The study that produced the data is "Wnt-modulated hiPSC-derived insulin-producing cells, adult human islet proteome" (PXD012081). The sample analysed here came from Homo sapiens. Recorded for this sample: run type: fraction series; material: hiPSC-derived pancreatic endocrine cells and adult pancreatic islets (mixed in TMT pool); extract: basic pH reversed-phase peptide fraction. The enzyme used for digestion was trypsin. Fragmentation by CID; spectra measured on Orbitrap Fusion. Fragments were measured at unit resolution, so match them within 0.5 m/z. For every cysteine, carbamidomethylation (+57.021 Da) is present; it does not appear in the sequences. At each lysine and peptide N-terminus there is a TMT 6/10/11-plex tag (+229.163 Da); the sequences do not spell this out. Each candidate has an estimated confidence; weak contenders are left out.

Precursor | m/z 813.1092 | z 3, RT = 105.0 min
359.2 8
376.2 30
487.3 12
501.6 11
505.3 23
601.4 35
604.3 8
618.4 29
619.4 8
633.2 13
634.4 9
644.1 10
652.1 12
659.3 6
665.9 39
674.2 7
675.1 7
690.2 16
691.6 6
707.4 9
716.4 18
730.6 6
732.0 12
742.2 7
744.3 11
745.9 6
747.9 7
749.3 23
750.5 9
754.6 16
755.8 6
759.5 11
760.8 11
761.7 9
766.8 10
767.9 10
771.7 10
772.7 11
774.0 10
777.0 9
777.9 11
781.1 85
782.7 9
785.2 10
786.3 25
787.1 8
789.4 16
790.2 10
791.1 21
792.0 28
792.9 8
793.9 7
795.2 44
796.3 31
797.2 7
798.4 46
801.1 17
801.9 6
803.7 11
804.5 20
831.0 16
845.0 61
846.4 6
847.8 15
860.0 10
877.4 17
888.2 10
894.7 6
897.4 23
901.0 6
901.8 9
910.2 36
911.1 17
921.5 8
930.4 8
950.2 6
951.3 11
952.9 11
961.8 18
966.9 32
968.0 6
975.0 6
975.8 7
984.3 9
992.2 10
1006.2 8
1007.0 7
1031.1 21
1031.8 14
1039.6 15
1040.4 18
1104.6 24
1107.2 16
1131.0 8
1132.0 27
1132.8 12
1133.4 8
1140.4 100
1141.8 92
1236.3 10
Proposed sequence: EGVEKAEETEQMIEK [0.99]
Modifications: only the fixed ones
Calculated mass: 2436.3026 Da
Cleavages seen: 10 of 14
Order taken from the database: G2-E4, K5-E7
Assignments: 781.1 [b10^2+], 845.0 [b11^2+], 665.9 [b8^2+], 910.2 [b12^2+], 601.4 [b7^2+], 966.9 [b13^2+], 376.2 [y1], 618.4 [y3], 505.3 [y2], 897.4 [y11^2+], 749.3 [y4], 716.4 [b9^2+], 1040.4 [y14^2+], 877.4 [y5], 487.3 [a3 or y2-H2O], 750.5 [y4 M+1], 359.2 [b1], 619.4 [y3 M+1]